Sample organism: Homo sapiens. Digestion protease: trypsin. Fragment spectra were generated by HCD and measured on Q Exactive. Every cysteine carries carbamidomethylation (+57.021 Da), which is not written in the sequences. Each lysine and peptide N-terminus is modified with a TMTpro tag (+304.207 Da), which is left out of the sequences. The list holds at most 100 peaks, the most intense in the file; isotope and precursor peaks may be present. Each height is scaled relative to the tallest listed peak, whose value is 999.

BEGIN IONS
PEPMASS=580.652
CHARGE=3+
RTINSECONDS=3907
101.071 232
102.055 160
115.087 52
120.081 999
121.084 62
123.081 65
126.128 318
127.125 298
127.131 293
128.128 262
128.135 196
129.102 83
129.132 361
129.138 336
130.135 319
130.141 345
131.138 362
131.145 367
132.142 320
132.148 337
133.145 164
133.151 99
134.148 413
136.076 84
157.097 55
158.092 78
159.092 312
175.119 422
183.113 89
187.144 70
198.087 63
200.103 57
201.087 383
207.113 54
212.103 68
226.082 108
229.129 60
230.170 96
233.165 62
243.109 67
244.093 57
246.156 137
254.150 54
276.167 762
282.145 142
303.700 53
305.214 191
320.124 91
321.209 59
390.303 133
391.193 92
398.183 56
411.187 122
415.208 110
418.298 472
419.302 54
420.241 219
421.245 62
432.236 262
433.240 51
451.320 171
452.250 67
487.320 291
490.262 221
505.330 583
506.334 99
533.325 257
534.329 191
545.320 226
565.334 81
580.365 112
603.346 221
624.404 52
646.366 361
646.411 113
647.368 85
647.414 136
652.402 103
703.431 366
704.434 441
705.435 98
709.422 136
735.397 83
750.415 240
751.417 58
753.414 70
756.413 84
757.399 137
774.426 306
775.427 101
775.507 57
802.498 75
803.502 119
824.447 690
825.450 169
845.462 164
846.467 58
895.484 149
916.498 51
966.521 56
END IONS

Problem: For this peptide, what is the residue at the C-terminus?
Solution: Arginine (R).

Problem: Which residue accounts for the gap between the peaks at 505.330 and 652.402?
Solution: That is a gap of 147.072, so it matches phenylalanine (F) (residue mass 147.068).

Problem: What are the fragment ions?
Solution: 101.07 -> Q immonium | 120.08 -> F immonium | 121.08 -> F immonium M+1 | 126.13 -> reporter ion | 127.13 -> reporter ion | 127.13 -> reporter ion | 128.13 -> reporter ion | 128.14 -> reporter ion | 129.13 -> reporter ion | 129.14 -> reporter ion | 130.14 -> reporter ion | 130.14 -> reporter ion | 131.14 -> reporter ion | 131.15 -> reporter ion | 132.14 -> reporter ion | 132.15 -> reporter ion | 133.15 -> reporter ion | 133.15 -> reporter ion | 134.15 -> reporter ion | 158.09 -> y1-NH3 | 159.09 -> W immonium | 175.12 -> y1 | 200.10 -> AQ internal | 229.13 -> y2-NH3 | 244.09 -> GDA internal | 246.16 -> y2 | 305.21 -> tag ion | 320.12 -> FGD internal | 390.30 -> a1 | 415.21 -> y3-NH3 | 418.30 -> b1 | 419.30 -> b1 M+1 | 432.24 -> y3 | 433.24 -> y3 M+1 | 487.32 -> b2-H2O | 505.33 -> b2 | 506.33 -> b2 M+1 | 545.32 -> y4 | 624.40 -> a3 | 646.37 -> y5 | 647.37 -> y5 M+1 | 652.40 -> b3 | 709.42 -> b4 | 756.41 -> y6-H2O | 757.40 -> y6-NH3 | 774.43 -> y6 | 775.43 -> y6 M+1 | 824.45 -> b5 | 825.45 -> b5 M+1 | 845.46 -> y7 | 846.47 -> y7 M+1 | 895.48 -> b6 | 916.50 -> y8 | 966.52 -> b7

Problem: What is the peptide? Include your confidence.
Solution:
#1 LSFGDAAQTLWAR 99%

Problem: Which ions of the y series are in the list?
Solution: y1, y2, y3, y4, y5, y6, y7 and y8.

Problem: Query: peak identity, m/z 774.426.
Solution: Peak at m/z 774.426, assigned y6: the last 6 residues (QTLWAR), charge 1+.